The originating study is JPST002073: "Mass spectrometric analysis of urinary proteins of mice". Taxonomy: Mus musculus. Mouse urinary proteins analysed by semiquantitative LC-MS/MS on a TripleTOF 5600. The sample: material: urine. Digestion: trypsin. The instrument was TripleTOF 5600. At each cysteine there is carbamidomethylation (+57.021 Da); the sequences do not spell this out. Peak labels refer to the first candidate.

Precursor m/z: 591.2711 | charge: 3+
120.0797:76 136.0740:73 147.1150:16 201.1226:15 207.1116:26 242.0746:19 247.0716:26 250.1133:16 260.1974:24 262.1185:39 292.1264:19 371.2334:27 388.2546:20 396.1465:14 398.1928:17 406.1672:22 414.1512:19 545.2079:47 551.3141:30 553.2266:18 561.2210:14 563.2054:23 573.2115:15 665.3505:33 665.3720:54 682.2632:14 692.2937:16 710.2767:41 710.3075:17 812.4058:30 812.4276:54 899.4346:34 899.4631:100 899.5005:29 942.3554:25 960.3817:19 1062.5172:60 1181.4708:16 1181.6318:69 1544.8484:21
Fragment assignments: 147.1150 is y1 +K, 260.1974 is y2 +I, 388.2546 is y3 +Q, 551.3141 is y4 +Y, 665.3720 is y5 +N, 812.4276 is y6 +F, 899.4631 is y7 +S, 1062.5172 is y8 +Y, 247.0716 is b2 +MD, 563.2054 is b6, 710.2767 is b7 +F, 960.3817 is b9 +YS, 371.2334 is y3-NH3, 545.2079 is b6-H2O, 942.3554 is b9-H2O, 262.1185 is int. FN, 292.1264 is int. YQ, 120.0797 is immonium F, 136.0740 is immonium Y
Call: MDGSATFYSFNYQIK (99%)
Formula: C81H114N18O25S; Explained intensity: 62%; Cleavages seen: 10 of 14; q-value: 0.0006; Taxon: Mus musculus; Neutral mass: 1770.791 Da; Order not shown by the fragments: M1-D2, G3-T6